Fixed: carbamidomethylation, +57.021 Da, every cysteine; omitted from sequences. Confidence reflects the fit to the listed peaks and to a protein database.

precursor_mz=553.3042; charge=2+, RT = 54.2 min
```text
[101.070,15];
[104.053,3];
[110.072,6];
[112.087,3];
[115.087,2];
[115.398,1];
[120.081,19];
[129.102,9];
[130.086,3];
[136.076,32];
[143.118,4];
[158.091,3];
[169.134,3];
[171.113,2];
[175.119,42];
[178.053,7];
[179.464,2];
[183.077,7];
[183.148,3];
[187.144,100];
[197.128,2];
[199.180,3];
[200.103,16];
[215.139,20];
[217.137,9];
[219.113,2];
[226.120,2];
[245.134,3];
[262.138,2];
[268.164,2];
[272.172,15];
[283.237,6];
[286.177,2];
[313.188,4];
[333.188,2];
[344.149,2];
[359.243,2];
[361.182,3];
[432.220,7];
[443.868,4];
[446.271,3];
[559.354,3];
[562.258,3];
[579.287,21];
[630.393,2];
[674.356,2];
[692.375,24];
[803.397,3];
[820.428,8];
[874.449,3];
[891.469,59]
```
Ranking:
1) TIAQLFAADR	99%
PTMs: none
Formula: C49H80N14O15
Calculated monoisotopic mass: 1104.5928 Da
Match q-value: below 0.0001
Fragment assignments:
```text
[101.070,15] [immonium Q];
[104.053,3] [?];
[110.072,6] [?];
[112.087,3] [immonium R-NH3];
[115.087,2] [?];
[115.398,1] [?];
[120.081,19] [immonium F];
[129.102,9] [?];
[130.086,3] [?];
[136.076,32] [?];
[143.118,4] [?];
[158.091,3] [y1-NH3];
[169.134,3] [?];
[171.113,2] [?];
[175.119,42] [y1];
[178.053,7] [?];
[179.464,2] [?];
[183.077,7] [?];
[183.148,3] [?];
[187.144,100] [a2];
[197.128,2] [b2-H2O];
[199.180,3] [?];
[200.103,16] [internal-AQ];
[215.139,20] [b2];
[217.137,9] [?];
[219.113,2] [internal-FA];
[226.120,2] [?];
[245.134,3] [?];
[262.138,2] [?];
[268.164,2] [b3-H2O];
[272.172,15] [?];
[283.237,6] [?];
[286.177,2] [b3];
[313.188,4] [internal-IAQ];
[333.188,2] [?];
[344.149,2] [?];
[359.243,2] [?];
[361.182,3] [y3];
[432.220,7] [y4];
[443.868,4] [?];
[446.271,3] [?];
[559.354,3] [?];
[562.258,3] [y5-NH3];
[579.287,21] [y5];
[630.393,2] [?];
[674.356,2] [?];
[692.375,24] [y6];
[803.397,3] [?];
[820.428,8] [y7];
[874.449,3] [y8-NH3];
[891.469,59] [y8]
```

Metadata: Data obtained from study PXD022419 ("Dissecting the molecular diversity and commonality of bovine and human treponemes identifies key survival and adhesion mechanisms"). Recorded for this sample: material: cell pellet. The protein sample was treated with trypsin for digestion. Spectra were acquired on Q Exactive.